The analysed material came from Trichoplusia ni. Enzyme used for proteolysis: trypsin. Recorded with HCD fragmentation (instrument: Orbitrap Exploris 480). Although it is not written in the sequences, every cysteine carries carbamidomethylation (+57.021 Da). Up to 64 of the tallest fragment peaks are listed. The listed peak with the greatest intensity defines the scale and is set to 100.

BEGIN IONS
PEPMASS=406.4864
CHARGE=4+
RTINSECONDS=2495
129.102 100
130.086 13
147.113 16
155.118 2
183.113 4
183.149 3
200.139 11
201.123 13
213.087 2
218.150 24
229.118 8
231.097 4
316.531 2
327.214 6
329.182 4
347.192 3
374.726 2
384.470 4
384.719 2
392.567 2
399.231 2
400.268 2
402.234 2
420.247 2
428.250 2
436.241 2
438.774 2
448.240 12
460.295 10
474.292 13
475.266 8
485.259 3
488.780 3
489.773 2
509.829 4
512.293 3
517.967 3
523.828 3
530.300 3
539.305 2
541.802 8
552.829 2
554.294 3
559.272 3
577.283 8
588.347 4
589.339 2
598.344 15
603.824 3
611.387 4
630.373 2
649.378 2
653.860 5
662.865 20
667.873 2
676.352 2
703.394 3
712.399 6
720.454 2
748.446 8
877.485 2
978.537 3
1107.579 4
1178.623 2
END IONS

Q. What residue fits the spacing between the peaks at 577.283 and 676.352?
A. The separation is 99.069, consistent with valine (V) at residue mass 99.068.

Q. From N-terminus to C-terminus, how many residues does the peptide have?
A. Length: 14 residues.

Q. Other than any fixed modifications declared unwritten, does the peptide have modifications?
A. No modification to report.

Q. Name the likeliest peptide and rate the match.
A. AKVEILRHVETEAK
Probability: 0.99
Other possibilities: none found

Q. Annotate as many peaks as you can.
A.
y1: 147.113
y2: 218.150
y3: 347.192
y4: 448.240
y5: 577.283
y6: 676.352
y8++: 485.259
y9++: 541.802
y10++: 598.344
y10+++: 399.231
y11++: 662.865
y12++: 712.399
y12+++: 475.266
y13+++: 517.967
b2: 200.139
b4: 428.250
b8++: 474.292
b8+++: 316.531
b9++: 523.828
b10++: 588.347
b10+++: 392.567
b12++: 703.394
y1-H2O: 129.102
y1-NH3: 130.086
y2-NH3: 201.123
y3-H2O: 329.182
y5-H2O: 559.272
y10-H2O++: 589.339
y11-H2O++: 653.860
b2-NH3: 183.113
precursor-NH3++++: 402.234
internal ET-H2O: 213.087
internal VE: 229.118
internal ET: 231.097

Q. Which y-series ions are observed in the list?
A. y1, y2, y3, y4, y5, y6, y8, y9, y10, y11, y12 and y13.

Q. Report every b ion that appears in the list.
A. b2, b4, b8, b9, b10 and b12.

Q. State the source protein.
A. Unconventional myosin-Va isoform X1 (LOC113499869, A0A7E5W6V9), residues 964 to 977.

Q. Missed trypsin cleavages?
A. Number missed: 2, directly after K2 and R7.